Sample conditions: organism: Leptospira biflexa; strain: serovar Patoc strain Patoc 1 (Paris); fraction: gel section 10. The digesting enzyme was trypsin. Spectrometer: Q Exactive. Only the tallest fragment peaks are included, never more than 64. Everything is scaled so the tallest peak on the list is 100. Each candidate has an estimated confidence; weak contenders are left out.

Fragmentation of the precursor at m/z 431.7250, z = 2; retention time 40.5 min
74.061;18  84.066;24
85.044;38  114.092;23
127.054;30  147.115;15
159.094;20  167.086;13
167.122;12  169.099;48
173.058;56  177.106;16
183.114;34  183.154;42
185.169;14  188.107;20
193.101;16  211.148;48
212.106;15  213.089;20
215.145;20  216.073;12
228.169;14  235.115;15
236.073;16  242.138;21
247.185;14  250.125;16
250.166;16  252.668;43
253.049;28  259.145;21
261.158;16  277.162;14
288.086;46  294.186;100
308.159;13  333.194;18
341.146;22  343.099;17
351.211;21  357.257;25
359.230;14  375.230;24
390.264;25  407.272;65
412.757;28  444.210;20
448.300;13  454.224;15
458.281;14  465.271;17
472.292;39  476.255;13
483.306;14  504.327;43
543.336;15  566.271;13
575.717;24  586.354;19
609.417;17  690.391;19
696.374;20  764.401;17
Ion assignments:
  147.115 y1 +K
  294.186 y2 +F
  407.272 y3 +I
  504.327 y4 +P
  252.668 y4++
  690.391 y6 +DA
  173.058 b2 +DG
  288.086 b3 +D
  277.162 y2-NH3
Shortlist:
  DGDAPIFK (confidence 0.98)
Monoisotopic mass: 861.4232 Da
Precursor error: +14.1 ppm
Share of listed intensity explained: 26%
Cleavages seen: 6 of 7
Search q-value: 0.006
Measured neutral mass: 861.435 Da